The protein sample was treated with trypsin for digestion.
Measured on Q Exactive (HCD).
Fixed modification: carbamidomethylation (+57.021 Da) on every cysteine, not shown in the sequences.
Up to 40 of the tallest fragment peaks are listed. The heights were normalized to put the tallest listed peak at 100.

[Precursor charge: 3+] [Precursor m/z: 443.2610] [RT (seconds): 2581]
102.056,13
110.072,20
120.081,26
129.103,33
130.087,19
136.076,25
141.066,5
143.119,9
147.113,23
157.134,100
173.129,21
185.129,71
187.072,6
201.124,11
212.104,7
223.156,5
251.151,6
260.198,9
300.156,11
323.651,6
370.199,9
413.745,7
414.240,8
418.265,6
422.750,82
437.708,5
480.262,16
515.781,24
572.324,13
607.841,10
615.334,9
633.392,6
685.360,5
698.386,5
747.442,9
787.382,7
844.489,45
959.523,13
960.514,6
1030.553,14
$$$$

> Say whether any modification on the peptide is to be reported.
Nope.

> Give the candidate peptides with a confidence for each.
LAIADPNSKGTIK
How sure: 0.99
Lower-ranked matches: none found

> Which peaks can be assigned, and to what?
147.11 y1 +K; 260.20 y2 +I; 418.27 y4 +GT; 633.39 y6 +SK; 747.44 y7 +N; 844.49 y8 +P; 422.75 y8++; 959.52 y9 +D; 480.26 y9++; 1030.55 y10 +A; 515.78 y10++; 572.32 y11++ +I; 607.84 y12++ +A; 185.13 b2 +LA; 129.10 y1-H2O; 130.09 y1-NH3; 201.12 y4-NH3++; 413.75 y8-H2O++; 414.24 y8-NH3++; 157.13 a2; 187.07 int(AD); 212.10 int(PN); 300.16 int(IAD)